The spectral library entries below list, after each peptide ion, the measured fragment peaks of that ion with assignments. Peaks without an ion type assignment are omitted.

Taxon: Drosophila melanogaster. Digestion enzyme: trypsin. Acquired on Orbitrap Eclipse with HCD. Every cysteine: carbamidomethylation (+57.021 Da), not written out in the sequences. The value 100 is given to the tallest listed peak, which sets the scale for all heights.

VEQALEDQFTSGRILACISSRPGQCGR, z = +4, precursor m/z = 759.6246
172.108 4 QA-CO internal
175.119 2 y1
185.129 2 AL internal
200.103 7 QA internal
201.124 33 a2
229.119 25 b2
240.098 9 EQ-H2O internal
243.134 4 LE internal
258.109 6 EQ internal
313.188 4 QAL internal
329.147 4 y6-NH3^2
357.178 21 b3
428.215 11 b4
442.231 2 EQAL internal
541.300 3 b5
596.644 3 y16^3
625.654 7 y17^3
639.298 2 y11^2
659.337 11 y18^3
674.305 10 y6
674.815 5 y12^2
708.360 15 y19^3
731.357 4 b13^2
751.046 48 y20^3
787.900 4 b14^2
789.389 52 y21^3
832.403 94 y22^3
870.098 88 y23^3
885.949 3 y16-NH3^2
893.777 100 y24^3
929.465 5 y17-NH3^2
936.463 64 y25^3
979.477 15 y26^3
987.447 4 y9-NH3
1053.523 7 y19-NH3^2
1117.552 3 y10
1175.066 4 y21-NH3^2
1239.588 3 y22-NH3^2
Match confidence: 99%

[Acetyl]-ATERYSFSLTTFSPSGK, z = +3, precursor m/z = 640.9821
186.124 15 y2-H2O
204.134 19 y2
291.167 13 y3
388.219 100 y4
475.251 55 y5
500.247 13 b4
622.319 67 y6
663.310 14 b5
723.367 67 y7
732.331 23 b6-H2O
750.341 40 b6
824.414 77 y8
869.413 18 a7
897.408 56 b7
956.445 21 a8
966.430 81 b8-H2O
984.441 95 b8
1069.526 32 a9
1097.523 45 b9
Match confidence: 99%

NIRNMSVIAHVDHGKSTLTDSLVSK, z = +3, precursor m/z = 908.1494
200.139 11 a2
216.134 21 y2-H2O
234.145 100 y2
333.213 43 y3
446.298 12 y4
533.330 29 y5
568.803 41 b10^2
618.338 23 b11^2
675.850 45 b12^2
686.875 25 y13^2
687.375 29 y13^2+i
744.382 32 b13^2
772.891 18 b14^2
793.922 10 y15^2
797.412 18 b7-H2O
815.418 39 b7
836.937 26 b15^2
862.452 16 y16^2
862.947 20 y16^2+i
900.507 16 a8
902.144 14 precursor-H2O^3
902.478 29 precursor-NH3^3
928.501 40 b8
963.532 12 y9
971.544 20 a9
987.521 14 b18^2
999.538 91 b9
1050.566 25 y10
1087.053 11 b20-NH3^2
1095.558 29 b20^2
1108.597 11 a10
1130.070 15 b21-H2O^2
1136.598 39 b10
1139.074 11 b21^2
1139.585 19 b21^2+i
1178.656 11 y11
1187.105 14 b22-NH3^2
1195.613 18 b22^2
1207.673 15 a11
1235.677 57 b11
1245.150 16 b23^2
1245.651 42 b23^2+i
1350.693 62 b12
1372.742 21 y13
1373.744 21 y13+i
1487.765 31 b13
Match confidence: 99%